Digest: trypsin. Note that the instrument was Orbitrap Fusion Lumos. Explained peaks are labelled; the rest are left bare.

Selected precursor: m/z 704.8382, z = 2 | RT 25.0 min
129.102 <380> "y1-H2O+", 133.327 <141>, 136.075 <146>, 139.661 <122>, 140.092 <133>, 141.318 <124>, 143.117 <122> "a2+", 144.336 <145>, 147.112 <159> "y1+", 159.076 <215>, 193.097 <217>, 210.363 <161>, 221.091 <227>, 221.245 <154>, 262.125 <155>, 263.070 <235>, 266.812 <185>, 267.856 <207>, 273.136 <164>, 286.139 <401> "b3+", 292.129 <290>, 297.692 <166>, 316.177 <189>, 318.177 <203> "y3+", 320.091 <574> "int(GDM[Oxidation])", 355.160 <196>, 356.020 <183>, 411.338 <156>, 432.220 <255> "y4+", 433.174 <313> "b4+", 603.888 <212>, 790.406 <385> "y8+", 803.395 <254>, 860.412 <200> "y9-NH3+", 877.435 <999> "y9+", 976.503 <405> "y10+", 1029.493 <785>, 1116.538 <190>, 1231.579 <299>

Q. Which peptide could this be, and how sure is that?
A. IGDM[Oxidation]VSSGTINGNK
How sure: 0.99

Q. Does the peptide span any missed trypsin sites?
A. None were missed.